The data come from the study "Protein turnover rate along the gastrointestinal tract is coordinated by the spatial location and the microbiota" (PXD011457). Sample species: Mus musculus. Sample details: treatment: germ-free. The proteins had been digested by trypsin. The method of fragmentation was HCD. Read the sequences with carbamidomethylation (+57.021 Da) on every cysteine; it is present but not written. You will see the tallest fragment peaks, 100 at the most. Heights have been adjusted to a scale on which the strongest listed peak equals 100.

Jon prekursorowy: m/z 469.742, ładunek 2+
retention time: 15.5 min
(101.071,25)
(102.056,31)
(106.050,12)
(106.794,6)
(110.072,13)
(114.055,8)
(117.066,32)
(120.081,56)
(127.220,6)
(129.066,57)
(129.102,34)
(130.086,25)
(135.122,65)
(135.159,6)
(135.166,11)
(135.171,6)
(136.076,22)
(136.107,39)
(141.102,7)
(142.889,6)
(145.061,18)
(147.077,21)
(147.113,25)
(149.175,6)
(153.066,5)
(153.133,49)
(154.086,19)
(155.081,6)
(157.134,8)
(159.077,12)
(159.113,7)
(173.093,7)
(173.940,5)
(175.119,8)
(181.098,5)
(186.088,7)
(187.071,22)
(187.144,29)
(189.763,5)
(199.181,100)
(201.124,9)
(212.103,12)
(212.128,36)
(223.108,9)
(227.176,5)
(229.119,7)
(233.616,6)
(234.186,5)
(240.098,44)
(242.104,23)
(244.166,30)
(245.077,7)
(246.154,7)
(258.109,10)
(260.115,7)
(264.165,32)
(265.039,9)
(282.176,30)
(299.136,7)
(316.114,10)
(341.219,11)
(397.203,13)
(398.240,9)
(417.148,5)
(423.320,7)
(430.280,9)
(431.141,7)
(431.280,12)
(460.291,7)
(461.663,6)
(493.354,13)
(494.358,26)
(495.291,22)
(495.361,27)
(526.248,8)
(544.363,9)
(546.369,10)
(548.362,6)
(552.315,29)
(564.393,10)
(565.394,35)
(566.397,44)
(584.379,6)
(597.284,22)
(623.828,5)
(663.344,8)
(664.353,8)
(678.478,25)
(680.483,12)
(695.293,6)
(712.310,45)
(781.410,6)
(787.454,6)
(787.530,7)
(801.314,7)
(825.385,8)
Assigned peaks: 102.056 (imm E) | 135.122 (y(1)-18) | 136.107 (y(1)-17) | 153.133 (y(1)) | 199.181 (a(2)) | 227.176 (b(2)) | 264.165 (y(2)-18) | 282.176 (y(2)) | 316.114 (int DAE) | 397.203 (y(3)) | 431.141 (int DAED) | 526.248 (y(4)) | 597.284 (y(5)) | 712.310 (y(6))
Likeliest peptide: LIDAEDEK[Label:13C(6)]
Reliability: 0.99
Modifications: a heavy SILAC label on K8
Formula: C33[13C]6H65N9O17
Bonds covered: 6 of 7
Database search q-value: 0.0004
Source protein: Rab GTPase-activating protein 1 (Rabgap1, A2AWA9)
Residues: 890-897
Observed mass: 937.469 Da
Order not fixed by the main ion series: none